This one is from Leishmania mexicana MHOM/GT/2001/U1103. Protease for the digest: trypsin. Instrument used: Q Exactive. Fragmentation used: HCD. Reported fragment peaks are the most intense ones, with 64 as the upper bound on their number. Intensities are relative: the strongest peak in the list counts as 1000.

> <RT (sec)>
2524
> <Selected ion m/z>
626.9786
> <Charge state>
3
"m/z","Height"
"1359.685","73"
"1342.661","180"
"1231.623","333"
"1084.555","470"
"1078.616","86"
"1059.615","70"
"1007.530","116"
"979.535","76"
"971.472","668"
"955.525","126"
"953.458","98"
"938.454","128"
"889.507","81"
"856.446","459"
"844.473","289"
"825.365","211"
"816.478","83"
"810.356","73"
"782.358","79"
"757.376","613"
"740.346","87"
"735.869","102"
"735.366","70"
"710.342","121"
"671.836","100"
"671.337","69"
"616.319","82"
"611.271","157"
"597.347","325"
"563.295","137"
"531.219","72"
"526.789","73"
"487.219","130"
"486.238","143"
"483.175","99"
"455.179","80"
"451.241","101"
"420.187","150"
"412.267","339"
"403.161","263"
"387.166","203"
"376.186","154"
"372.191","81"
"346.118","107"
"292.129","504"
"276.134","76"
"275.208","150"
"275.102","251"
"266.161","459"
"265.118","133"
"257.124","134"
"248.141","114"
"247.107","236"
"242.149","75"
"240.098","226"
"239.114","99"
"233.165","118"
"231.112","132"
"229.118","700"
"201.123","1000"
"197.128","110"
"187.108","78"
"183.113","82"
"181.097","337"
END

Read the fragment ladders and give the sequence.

Precursor record: m/z 626.9786 | charge 3+ | neutral mass 1877.914 Da.

With water plus a proton (19.018) as the starting point, the y ladder from the C-terminus reads:
y2 275.208: +256.190 = possibly K + K
y3 412.267: +137.059 = H
y5 597.347: +185.080 = a gap that fits A + N, or G + Q (order open)
y6 757.376: +160.029 = C(+57.02)
y7 856.446: +99.070 = V
y8 971.472: +115.026 = D
y9 1084.555: +113.083 = L/I
y10 1231.623: +147.068 = F
y11 1359.685: +128.062 = Q
How far from the last y ion to MH+? 519.24 = unidentified residues

Reading, N- to C-terminus: [519.24 Da]QFLDVC(cam)[185.080 Da]H[256.190 Da] (unresolved stretches are given as masses). L stands for leucine or isoleucine, which have the same mass.

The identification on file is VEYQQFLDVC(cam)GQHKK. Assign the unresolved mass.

Gap 519.24 -> VEYQ (519.233)
Gap 185.080 -> GQ (185.080)
Gap 256.190 -> KK (256.190)
Peptide mass: 1877.909 Da (calculated).

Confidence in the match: very strong, 99%
What each peak is:
201.123 a2
229.118 b2
248.141 internal QF-CO
257.124 internal QQ
266.161 internal HK
275.208 y2
276.134 internal QF
292.129 internal YQ
346.118 internal C(cam)GQ
376.186 internal FLD
412.267 y3
420.187 internal YQQ
451.241 internal GQHK
483.175 internal C(cam)GQH
486.238 y8 2+
597.347 y5
616.319 y10 2+
671.337 y11-H2O 2+
671.836 y11-NH3 2+
735.366 y12-H2O 2+
735.869 y12-H2O 2+ iso1
740.346 y6-NH3
757.376 y6
856.446 y7
953.458 y8-H2O
971.472 y8
1084.555 y9
1231.623 y10
1342.661 y11-NH3
1359.685 y11